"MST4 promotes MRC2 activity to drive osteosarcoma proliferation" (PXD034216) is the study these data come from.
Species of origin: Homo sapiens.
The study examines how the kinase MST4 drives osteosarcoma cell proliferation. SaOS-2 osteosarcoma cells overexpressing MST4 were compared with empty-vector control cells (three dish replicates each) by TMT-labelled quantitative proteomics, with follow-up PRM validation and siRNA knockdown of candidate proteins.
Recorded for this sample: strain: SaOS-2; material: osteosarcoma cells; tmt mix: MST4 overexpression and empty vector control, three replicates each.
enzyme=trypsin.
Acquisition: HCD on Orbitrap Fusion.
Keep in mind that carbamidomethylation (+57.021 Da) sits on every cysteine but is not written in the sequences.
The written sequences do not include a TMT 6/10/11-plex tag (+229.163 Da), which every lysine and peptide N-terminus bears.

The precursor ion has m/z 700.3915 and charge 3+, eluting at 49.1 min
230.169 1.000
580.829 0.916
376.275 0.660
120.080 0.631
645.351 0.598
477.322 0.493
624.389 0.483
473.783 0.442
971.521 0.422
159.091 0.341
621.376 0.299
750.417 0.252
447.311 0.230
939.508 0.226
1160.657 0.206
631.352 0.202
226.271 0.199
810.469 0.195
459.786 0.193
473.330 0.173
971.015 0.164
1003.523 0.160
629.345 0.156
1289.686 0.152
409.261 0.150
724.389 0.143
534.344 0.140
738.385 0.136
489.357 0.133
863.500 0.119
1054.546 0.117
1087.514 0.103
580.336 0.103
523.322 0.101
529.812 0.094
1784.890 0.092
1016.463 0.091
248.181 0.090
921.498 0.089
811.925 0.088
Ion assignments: y1 = 376.275, y2 = 477.322, y3 = 624.389, y4 = 810.469, y5 = 939.508, y6 = 1054.546, b3^2 = 409.261, b4^2 = 473.783, b6 = 1160.657, b6^2 = 580.829, b7 = 1289.686, b7^2 = 645.351, b8^2 = 738.385, b9^2 = 811.925, y5-18 = 921.498, imm. F = 120.080, imm. W = 159.091, cleaved tag = 230.169
Candidate: TKEEVN[Deamidated]EWFTK
Estimated probability: 99%
Alternative assignments: none found
Theoretical neutral mass: 2098.1555 Da | Matched intensity: 65% | Protein: mRNA turnover protein 4 homolog (MRTO4, Q9UKD2) | Residues: 108-118 | Protein's organism: Homo sapiens | Measured neutral mass: 2098.153 Da